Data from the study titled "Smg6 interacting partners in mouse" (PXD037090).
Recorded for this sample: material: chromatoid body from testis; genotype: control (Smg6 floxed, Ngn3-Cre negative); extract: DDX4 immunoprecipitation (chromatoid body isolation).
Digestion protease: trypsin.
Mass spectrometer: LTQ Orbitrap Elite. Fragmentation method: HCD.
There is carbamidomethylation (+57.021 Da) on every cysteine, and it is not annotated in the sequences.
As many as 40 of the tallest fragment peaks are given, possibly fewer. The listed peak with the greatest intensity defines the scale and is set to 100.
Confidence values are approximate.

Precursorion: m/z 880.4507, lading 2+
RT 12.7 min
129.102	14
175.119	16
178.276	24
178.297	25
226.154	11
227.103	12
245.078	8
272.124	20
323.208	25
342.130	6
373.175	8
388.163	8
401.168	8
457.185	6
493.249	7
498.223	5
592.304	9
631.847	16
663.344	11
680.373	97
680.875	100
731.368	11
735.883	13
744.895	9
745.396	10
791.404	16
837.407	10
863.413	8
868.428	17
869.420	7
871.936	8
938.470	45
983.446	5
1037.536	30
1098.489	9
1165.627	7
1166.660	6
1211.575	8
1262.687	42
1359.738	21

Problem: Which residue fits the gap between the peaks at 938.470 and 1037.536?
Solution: A difference of 99.066 is observed; it matches valine (V), residue mass 99.068.

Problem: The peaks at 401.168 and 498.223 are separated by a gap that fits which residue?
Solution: Delta = 97.055; match: proline (P) (residue mass 97.053).

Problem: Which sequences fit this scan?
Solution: VGDEPPKVFQASTQTR (prob. 0.99)

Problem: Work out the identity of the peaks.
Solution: 129.10 = a2; 175.12 = y1; 226.15 = int. PK; 227.10 = int. EP; 245.08 = int. DE; 272.12 = b3; 323.21 = int. PPK; 342.13 = int. DEP; 373.18 = a4; 401.17 = b4; 498.22 = b5; 592.30 = y5; 631.85 = y11++; 663.34 = y6; 680.37 = y12++; 680.88 = y12++ isotope; 735.88 = y13-H2O++; 744.90 = y13++; 745.40 = y13++ isotope; 791.40 = y7; 871.94 = p-NH3++; 938.47 = y8; 1037.54 = y9; 1165.63 = y10; 1262.69 = y11; 1359.74 = y12